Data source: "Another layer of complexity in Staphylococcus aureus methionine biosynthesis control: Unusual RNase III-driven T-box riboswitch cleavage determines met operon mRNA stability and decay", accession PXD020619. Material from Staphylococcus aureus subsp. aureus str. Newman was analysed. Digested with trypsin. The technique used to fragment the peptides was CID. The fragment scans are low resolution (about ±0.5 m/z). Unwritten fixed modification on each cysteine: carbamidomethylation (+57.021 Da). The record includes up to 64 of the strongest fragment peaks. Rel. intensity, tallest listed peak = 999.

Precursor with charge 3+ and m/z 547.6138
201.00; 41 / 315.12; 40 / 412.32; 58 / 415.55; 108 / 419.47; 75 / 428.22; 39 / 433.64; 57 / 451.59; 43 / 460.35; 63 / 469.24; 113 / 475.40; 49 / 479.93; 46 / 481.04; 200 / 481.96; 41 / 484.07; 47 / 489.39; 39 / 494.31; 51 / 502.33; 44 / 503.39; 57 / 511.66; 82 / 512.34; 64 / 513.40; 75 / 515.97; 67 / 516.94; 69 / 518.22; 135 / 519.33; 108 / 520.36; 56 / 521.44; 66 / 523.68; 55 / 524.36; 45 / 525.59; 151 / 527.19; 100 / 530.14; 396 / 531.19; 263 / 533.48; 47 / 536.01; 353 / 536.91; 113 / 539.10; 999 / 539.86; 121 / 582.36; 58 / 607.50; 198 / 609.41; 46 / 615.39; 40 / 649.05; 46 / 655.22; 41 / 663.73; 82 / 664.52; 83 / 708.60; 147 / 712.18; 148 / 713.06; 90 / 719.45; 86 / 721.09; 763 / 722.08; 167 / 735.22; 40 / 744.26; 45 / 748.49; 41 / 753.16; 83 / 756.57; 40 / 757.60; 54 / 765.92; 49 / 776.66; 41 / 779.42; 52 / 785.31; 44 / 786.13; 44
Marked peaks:
y(4)+: 582.36
y(5)+: 719.45
y(8)++: 539.10
y(9)++: 607.50
y(10)++: 663.73
y(11)++: 721.09
y(11)+++: 481.04
b(2)+: 201.00
b(3)+: 315.12
b(4)+: 428.22
b(9)++: 530.14
Candidate: AENIK(+8)TEQHYYTK(+8)
P(correct): 99%
Not ruled out: none in contention
Modifications: a heavy SILAC label on K5 and a heavy SILAC label on K13 | Formula: C60[13C]12H109N15[15N]4O24 | Monoisotopic mass: 1639.8177 Da | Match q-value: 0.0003 | Protein: Uncharacterized protein (NWMN_0996, A0A0H3K815) | Protein positions: 2-14 | Residues whose order the peaks leave open: A1-E2, T6-Q8, Y10-K13